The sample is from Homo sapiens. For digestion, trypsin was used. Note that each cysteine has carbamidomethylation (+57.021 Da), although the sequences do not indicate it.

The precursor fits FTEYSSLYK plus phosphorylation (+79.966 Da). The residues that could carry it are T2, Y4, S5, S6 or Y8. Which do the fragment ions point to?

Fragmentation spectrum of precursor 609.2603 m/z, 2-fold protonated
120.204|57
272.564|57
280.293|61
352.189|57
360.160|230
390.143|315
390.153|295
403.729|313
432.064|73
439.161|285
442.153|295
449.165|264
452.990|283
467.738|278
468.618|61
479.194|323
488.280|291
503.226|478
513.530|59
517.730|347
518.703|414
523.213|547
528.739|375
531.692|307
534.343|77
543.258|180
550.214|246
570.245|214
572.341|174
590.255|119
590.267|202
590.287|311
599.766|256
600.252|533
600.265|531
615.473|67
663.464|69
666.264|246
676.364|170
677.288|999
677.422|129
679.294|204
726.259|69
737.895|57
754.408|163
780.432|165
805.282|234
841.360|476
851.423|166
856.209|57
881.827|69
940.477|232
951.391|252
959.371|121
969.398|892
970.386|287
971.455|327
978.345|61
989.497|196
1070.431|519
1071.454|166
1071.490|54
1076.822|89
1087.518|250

The ion evidence from y2 at 390.143 and y3 at 503.226 matches a modified Y8 and not a modification on S6. On the basis of y2 at 390.143, y3 at 503.226 and y4 at 590.255, the site that fits is Y8, not S5. With the modification on Y8 there is a fit to y2 at 390.143, y3 at 503.226 and y5 at 677.288; with it on Y4 there is not. The modification sits at Y8, so the peptide is FTEYSSLY[Phospho]K.

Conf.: 0.99
Peak annotations: b3-H2O (360.160); y2 (390.143); y3 (503.226); b4-H2O (523.213); y4 (590.255); prec-H2O^2+ (600.252); y5 (677.288); y7-H2O (951.391); y7 (969.398); y8 (1070.431)